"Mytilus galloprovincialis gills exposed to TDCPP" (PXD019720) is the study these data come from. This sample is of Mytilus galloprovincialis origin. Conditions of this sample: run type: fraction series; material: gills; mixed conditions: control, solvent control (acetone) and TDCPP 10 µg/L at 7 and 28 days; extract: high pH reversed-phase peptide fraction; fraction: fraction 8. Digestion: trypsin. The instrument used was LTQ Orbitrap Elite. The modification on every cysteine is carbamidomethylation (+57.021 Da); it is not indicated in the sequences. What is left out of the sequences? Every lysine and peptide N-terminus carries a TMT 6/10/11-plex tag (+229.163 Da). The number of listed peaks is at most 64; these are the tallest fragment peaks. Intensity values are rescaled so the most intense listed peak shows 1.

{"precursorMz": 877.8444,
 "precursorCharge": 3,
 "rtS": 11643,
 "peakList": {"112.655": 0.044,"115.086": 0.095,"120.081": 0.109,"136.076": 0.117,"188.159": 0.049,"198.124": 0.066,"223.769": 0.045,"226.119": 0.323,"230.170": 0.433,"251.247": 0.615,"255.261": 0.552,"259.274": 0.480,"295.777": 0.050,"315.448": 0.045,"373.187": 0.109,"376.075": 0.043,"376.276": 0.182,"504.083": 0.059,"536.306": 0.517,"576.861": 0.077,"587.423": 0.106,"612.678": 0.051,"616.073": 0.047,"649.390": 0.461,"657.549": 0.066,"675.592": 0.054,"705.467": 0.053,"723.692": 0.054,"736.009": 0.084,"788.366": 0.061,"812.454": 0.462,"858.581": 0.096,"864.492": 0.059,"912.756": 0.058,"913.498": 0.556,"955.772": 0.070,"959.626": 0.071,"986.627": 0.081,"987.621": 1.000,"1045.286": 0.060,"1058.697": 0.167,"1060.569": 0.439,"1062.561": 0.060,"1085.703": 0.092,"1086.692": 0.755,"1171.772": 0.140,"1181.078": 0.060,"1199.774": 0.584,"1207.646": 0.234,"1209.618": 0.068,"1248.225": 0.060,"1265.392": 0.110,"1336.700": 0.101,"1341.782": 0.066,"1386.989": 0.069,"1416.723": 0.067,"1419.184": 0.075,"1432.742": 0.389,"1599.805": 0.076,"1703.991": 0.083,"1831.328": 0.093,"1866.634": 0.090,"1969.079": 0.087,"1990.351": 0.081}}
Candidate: KLGTEVLPQFFTYLCK
How sure: near certain, 99%
Mods: only the fixed ones; Chemical formula: C116[13C]12H202N23[15N]3O30S; Calculated mass: 2630.5115 Da; Bonds covered: 12 of 15; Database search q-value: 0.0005; Source protein: Prostaglandin-H2 D-isomerase / glutathione transferase (MGAL_10B026013, A0A8B6DV09); Protein positions: 122-137; Neutral mass: 2630.511 Da
Fragment ions: F immonium 120.08, Y immonium 136.08, int. PQ-CO 198.12, int. PQ 226.12, whole tag 230.17, int. PQF 373.19, y1 376.28, y2 536.31, b1 587.42, y3 649.39, y4 812.45, b4 858.58, y5 913.50, a5 959.63, b5 987.62, a6 1058.70, y6 1060.57, b6 1086.69, b7 1199.77, y7 1207.65, y9 1432.74